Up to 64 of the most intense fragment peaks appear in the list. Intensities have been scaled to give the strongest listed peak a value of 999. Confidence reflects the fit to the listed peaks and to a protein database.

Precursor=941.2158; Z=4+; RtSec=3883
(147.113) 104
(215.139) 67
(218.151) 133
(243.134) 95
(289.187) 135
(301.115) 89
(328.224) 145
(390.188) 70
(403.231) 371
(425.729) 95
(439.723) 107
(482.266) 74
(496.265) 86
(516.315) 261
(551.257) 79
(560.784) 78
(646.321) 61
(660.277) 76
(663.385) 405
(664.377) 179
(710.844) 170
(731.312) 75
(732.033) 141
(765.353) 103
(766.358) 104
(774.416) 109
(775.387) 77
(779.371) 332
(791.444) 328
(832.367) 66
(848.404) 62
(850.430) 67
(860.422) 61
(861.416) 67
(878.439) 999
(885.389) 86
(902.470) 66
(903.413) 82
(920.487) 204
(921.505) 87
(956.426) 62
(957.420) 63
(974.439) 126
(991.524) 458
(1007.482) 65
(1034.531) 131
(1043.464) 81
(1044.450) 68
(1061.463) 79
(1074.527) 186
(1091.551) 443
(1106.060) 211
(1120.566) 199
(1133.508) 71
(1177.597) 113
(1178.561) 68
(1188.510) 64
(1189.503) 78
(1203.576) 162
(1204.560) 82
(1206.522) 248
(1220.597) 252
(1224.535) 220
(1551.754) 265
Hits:
* LGEHNIDVLEGNEQFINAAKIITHPNFNGNTLDN (90%)
Modifications: none | Molecular formula: C164H253N47O55 | Calculated mass: 3760.8445 Da | Error: -2.8 ppm | Bonds covered: 9 of 33 | Protein match: Trypsin (P00761) | Observed mass: 3760.834 Da | Peptide ends: one end was not made by the enzyme | Order taken from the database: L1-N5, I6-D7, Q14-F15, I16-N34
Matched peaks: int(EGN) = 301.115, int(IIT) = 328.224, b7^2 = 390.188, b8^2 = 439.723, b9^2 = 496.265, b5 = 551.257, b10^2 = 560.784, b12^2 = 646.321, b13^2 = 710.844, b14-17^2 = 766.358, b7 = 779.371, b15^2 = 848.404, b8-18 = 860.422, b8-17 = 861.416, b8 = 878.439, b9 = 991.524, b10 = 1120.566, b11 = 1177.597, y11-18 = 1224.535, y14-18 = 1551.754

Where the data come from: Species: Danio rerio. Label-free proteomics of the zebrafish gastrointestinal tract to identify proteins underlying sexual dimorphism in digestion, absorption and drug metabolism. Experimental condition: material: gastrointestinal tract. Digestion enzyme: trypsin. These are HCD spectra acquired on Q Exactive HF.